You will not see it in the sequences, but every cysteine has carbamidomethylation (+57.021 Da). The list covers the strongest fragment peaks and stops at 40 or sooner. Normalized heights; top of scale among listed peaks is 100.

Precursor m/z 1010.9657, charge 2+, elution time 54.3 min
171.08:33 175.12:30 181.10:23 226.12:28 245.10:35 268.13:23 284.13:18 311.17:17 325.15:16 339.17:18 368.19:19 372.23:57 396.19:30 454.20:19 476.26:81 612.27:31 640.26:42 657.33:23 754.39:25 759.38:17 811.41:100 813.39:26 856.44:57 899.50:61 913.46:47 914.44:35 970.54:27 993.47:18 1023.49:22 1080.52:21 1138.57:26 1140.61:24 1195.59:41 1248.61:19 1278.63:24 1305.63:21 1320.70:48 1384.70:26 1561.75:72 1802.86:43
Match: GPP[+15.9949]GAP[+15.9949]GEMGPQGPPGEPGFR (0.35); alternatively GPP[+15.9949]GAPGEM[+15.9949]GPQGPPGEPGFR (0.15); alternatively GP[+15.9949]PGAP[+15.9949]GEMGPQGPPGEPGFR (0.15); alternatively GP[+15.9949]PGAPGEM[+15.9949]GPQGPPGEPGFR (0.05)
Assignments for the first candidate: 175.12 y1, 476.26 y4, 759.38 y7, 856.44 y8, 913.46 y9, 1138.57 y11, 1195.59 y12, 268.13 b3, 325.15 b4, 396.19 b5, 368.19 a5, 284.13 int. PGE, 339.17 int. PP[+15.9949]GA

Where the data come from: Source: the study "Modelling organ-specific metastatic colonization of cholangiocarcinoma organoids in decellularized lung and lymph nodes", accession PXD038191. Species sampled: Homo sapiens. Conditions of this sample: material: decellularized lung tissue. The proteins underwent trypsin digestion. Peptides were fragmented with HCD and the spectra were recorded on Orbitrap Fusion Lumos.